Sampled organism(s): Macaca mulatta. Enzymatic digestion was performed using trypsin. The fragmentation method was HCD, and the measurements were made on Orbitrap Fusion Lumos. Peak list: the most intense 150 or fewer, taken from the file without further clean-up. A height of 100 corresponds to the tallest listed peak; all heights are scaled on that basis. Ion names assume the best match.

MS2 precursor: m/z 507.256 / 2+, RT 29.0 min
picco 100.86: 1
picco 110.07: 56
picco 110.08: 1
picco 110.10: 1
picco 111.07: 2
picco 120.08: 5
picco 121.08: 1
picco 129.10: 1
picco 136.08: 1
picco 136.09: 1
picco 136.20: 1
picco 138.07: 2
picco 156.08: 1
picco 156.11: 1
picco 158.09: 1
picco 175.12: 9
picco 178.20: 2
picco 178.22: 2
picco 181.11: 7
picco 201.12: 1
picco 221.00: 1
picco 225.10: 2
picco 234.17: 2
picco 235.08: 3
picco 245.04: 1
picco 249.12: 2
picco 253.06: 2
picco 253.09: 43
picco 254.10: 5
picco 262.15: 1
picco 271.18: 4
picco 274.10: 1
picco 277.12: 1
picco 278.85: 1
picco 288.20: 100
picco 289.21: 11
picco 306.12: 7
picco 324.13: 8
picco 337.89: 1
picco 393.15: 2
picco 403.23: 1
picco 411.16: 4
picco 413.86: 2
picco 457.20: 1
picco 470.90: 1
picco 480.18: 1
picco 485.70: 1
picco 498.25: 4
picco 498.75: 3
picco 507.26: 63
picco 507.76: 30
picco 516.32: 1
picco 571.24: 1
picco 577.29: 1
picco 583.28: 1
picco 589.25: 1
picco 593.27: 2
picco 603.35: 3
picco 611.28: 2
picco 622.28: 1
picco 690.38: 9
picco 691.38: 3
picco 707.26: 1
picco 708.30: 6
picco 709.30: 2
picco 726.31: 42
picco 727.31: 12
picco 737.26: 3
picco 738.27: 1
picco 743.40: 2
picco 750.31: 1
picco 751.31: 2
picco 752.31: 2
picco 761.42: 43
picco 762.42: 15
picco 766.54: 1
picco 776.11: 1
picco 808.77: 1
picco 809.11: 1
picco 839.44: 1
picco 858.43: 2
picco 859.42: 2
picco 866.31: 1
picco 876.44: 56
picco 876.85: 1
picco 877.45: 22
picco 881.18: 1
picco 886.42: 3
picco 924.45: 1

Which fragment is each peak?
y1 (175.12); y2 (288.20); y3 (403.23); y4 (516.32); y5 (603.35); y6 (690.38); y7 (761.42); y8 (876.44); b2 (253.09); b3 (324.13); b4 (411.16); b6 (611.28); b7 (726.31); y1-NH3 (158.09); y2-NH3 (271.18); y7-H2O (743.40); y8-H2O (858.43); y8-NH3 (859.42); b2-H2O (235.08); b3-H2O (306.12); b4-H2O (393.15); b5-H2O (480.18); b6-H2O (593.27); b7-H2O (708.30); a2 (225.10); a6 (583.28); precursor-H2O++ (498.25); precursor++ (507.26); int SL (201.12); int DAS (274.10); immonium H (110.07); immonium H isotope (111.07); b2 isotope (254.10); y2 isotope (289.21); precursor-H2O++ isotope (498.75); precursor++ isotope (507.76); y6 isotope (691.38); b7-H2O isotope (709.30); b7 isotope (727.31); y7 isotope (762.42); y8 isotope (877.45)

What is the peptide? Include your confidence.
HDASSLDIR, 99%

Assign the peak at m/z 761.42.
At m/z 761.42: y7, corresponding to the last 7 residues (ASSLDIR), charge 1+.

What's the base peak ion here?
m/z 288.20, ion y2, the last 2 residues (IR), charge 1+.